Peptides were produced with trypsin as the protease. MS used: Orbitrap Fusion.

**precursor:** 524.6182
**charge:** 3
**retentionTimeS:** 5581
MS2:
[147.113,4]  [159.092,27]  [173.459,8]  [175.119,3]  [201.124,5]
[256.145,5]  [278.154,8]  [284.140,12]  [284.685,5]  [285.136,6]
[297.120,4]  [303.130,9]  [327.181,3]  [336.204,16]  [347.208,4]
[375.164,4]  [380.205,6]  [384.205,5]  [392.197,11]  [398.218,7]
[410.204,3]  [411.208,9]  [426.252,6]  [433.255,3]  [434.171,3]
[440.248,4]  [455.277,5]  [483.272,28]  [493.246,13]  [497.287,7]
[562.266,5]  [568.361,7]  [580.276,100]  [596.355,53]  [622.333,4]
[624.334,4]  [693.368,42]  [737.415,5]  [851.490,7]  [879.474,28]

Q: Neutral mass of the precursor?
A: 1570.833 Da; that is (m/z − 1.00728) times 3.

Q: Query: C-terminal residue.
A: Lysine, written K.

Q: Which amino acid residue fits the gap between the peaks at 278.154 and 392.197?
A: The step is 114.043; asparagine (N) has residue mass 114.043 and matches it.

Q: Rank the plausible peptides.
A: VVHFLPWISTNMK
Certainty: very high

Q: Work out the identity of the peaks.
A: 147.113 y1; 159.092 imm W; 201.124 int(IS); 256.145 int(PW-CO); 278.154 y2; 284.140 int(PW); 285.136 int(HF); 303.130 int(STN); 336.204 b3; 347.208 b6^2; 384.205 int(VHF); 392.197 y3; 398.218 int(HFL); 434.171 int(STNM); 440.248 b7^2; 455.277 a4; 483.272 b4; 493.246 y4; 497.287 int(VHFL); 562.266 y5-H2O; 568.361 a5; 580.276 y5; 596.355 b5

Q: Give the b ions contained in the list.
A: b3, b4, b5, b6 and b7.

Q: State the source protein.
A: Granzyme G (Gzmg, P13366), residues 234 to 246; number of other genes with the same peptide: 1.

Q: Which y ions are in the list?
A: y1, y2, y3, y4 and y5.